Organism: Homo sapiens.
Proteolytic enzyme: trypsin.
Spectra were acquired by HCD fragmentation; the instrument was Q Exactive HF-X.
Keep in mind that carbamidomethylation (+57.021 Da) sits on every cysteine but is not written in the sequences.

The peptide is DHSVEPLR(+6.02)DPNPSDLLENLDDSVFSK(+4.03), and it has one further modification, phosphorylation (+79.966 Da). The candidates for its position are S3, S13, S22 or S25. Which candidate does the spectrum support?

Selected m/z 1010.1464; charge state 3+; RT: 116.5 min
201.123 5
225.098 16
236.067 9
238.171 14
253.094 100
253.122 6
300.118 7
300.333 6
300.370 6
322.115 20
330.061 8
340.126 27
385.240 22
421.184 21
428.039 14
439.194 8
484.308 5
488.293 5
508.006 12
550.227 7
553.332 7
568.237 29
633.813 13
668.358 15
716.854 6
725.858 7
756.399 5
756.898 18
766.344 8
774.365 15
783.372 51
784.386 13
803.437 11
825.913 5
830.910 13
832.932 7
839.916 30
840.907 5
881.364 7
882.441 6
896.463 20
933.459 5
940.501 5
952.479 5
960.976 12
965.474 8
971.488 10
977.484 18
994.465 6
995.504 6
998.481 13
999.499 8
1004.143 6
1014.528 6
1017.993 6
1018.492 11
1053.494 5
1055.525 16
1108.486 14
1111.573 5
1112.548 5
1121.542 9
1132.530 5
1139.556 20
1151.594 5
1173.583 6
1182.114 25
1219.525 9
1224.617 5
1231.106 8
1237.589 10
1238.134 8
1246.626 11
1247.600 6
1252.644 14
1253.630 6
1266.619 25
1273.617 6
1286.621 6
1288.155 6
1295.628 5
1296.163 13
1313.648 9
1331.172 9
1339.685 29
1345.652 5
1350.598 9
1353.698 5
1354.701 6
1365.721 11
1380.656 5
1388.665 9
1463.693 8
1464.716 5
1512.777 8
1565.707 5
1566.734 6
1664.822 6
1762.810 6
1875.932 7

It sits on S22: DHSVEPLR(+6.02)DPNPSDLLENLDDS(+79.97)VFSK(+4.03). The evidence from y2 at 238.171, y3 at 385.240 and y4 at 484.308 fits S22 and not S25. The signal assigned to b15²⁺ at 839.916, b17²⁺ at 960.976 and y9 at 1108.486 is compatible with S22 and not with S13. The modification must be on S22, not on S3, to fit b3 at 340.126, b15²⁺ at 839.916 and b11 at 1266.619.

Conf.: almost certain
Ions assigned: 238.171 is y2; 385.240 is y3; 484.308 is y4; 766.344 is y6; 881.364 is y7; 1108.486 is y9; 1350.598 is y11; 1463.693 is y12; 1762.810 is y15; 1231.106 is y21²⁺; 1295.628 is y22²⁺; 1388.665 is y24²⁺; 253.094 is b2; 340.126 is b3; 439.194 is b4; 568.237 is b5; 940.501 is b8; 1055.525 is b9; 1266.619 is b11; 633.813 is b11²⁺; 725.858 is b13²⁺; 783.372 is b14²⁺; 839.916 is b15²⁺; 896.463 is b16²⁺; 960.976 is b17²⁺; 1017.993 is b18²⁺; 553.332 is y5-H3PO4; 668.358 is y6-H3PO4; 1139.556 is y10-H3PO4; 1219.525 is y10-H2O; 1252.644 is y11-H3PO4; 1365.721 is y12-H3PO4; 784.386 is y14-H3PO4²⁺; 1664.822 is y15-H3PO4; 832.932 is y15-H3PO4²⁺; 1875.932 is y17-H3PO4; 1173.583 is y20-H2O²⁺; 1182.114 is y21-H3PO4²⁺; 1246.626 is y22-H3PO4²⁺; 1286.621 is y22-H2O²⁺; 1296.163 is y23-H3PO4²⁺; 1339.685 is y24-H3PO4²⁺; 322.115 is b3-H2O; 421.184 is b4-H2O; 550.227 is b5-H2O; 1345.652 is b12-H2O; 716.854 is b13-H2O²⁺; 774.365 is b14-H2O²⁺; 830.910 is b15-H2O²⁺; 1273.617 is b23-H3PO4²⁺; 225.098 is a2; 977.484 is parent-H3PO4³⁺; 1004.143 is parent-H2O³⁺; 300.118 is internal PSD; 488.293 is internal PLR(+6.02)D; 1018.492 is b18²⁺ iso1